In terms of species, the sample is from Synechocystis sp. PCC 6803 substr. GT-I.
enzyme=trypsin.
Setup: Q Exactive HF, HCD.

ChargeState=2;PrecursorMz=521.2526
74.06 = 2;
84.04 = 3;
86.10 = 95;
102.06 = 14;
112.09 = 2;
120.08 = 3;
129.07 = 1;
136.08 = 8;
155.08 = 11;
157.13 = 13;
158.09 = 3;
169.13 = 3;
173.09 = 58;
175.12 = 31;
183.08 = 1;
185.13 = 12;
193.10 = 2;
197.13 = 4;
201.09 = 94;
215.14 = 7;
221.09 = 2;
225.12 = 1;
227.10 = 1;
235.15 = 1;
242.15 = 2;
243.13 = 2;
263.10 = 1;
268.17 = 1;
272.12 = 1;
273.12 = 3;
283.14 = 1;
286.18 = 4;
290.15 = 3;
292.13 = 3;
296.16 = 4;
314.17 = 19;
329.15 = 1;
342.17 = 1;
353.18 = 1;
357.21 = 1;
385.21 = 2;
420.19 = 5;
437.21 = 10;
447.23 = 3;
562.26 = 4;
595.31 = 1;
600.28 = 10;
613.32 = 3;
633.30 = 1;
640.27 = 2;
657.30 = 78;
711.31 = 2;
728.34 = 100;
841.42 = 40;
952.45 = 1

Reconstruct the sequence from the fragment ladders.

The precursor has m/z 521.2526 and charge 2+, which gives a neutral mass of 1040.491 Da.

y ions: C-terminus first, starting mass water plus a proton (19.018):
y1 175.12: +156.10 = R
y2 290.15: +115.03 = D
y3 437.21: +147.06 = F
y4 600.28: +163.07 = Y
y5 657.30: +57.02 = G
y6 728.34: +71.04 = A
y7 841.42: +113.08 = L/I
Delta (MH+ - last y): 200.08 = a mass that would fit A + E

b ions, from the N-terminus, starting at a proton (1.007):
b2 201.09: +200.08 = a mass that would fit A + E
b3 314.17: +113.08 = L/I
b4 385.21: +71.04 = A

Partial sequence: <gap 200.08>LAGYFDR. Read L as L or I.

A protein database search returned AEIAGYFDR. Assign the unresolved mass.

AE weighs 200.080, for the gap of 200.08.
Whole peptide: calculated 1040.493 Da, measured 1040.491.

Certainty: confident
Ions assigned: imm E-H2O at 84.04, imm L/I at 86.10, imm E at 102.06, imm R-NH3 at 112.09, imm F at 120.08, int(AG) at 129.07, imm Y at 136.08, int(IA-CO) at 157.13, y1-NH3 at 158.09, a2 at 173.09, y1 at 175.12, b2-H2O at 183.08, int(IA) at 185.13, int(GY-CO) at 193.10, b2 at 201.09, int(EI-CO) at 215.14, int(GY) at 221.09, int(EI-H2O) at 225.12, int(IAG) at 242.15, int(EI) at 243.13, int(FD) at 263.10, y2-NH3 at 273.12, a3 at 286.18, y2 at 290.15, y4-NH3^2+ at 292.13, b3-H2O at 296.16, b3 at 314.17, a4 at 357.21, b4 at 385.21, y3-NH3 at 420.19, y3 at 437.21, y4 at 600.28, y5-NH3 at 640.27, y5 at 657.30, y6-NH3 at 711.31, y6 at 728.34, y7 at 841.42, y8-H2O at 952.45